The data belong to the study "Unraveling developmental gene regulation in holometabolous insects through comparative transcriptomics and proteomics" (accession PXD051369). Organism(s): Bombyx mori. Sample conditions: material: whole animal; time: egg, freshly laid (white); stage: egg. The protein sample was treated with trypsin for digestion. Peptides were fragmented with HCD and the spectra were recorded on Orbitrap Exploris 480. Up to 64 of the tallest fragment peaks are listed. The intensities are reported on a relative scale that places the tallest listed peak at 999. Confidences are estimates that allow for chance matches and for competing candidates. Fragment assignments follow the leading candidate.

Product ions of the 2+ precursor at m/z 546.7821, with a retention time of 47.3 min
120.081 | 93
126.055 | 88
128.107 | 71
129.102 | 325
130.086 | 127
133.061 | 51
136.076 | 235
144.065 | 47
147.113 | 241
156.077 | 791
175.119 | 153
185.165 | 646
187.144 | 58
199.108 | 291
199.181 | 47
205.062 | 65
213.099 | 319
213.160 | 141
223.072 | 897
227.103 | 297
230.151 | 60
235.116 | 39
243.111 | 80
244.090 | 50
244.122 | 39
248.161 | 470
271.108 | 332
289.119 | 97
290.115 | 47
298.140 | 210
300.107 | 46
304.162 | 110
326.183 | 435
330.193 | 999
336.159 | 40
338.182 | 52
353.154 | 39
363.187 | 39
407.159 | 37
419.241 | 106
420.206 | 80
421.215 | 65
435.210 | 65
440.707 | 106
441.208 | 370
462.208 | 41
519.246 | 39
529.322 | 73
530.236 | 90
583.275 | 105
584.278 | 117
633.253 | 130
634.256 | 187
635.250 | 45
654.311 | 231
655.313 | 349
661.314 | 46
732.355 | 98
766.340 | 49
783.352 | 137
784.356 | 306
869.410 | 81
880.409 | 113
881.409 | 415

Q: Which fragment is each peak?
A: 147.113: y1 +K; 248.161: y2 +T; 363.187: y3 +D; 420.206: y4 +G; 583.275: y5 +Y; 654.311: y6 +A; 783.352: y7 +E; 880.409: y8 +P; 440.707: y8^2+; 213.160: b2 +LV; 129.102: y1-H2O; 130.086: y1-NH3; 230.151: y2-H2O; 185.165: a2; 298.140: internal-PEA; 407.159: internal-AYGD; 633.253: internal-PEAYGD; 136.076: Imm-Y

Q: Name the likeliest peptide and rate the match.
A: LVPEAYGDTK
Conf.: very high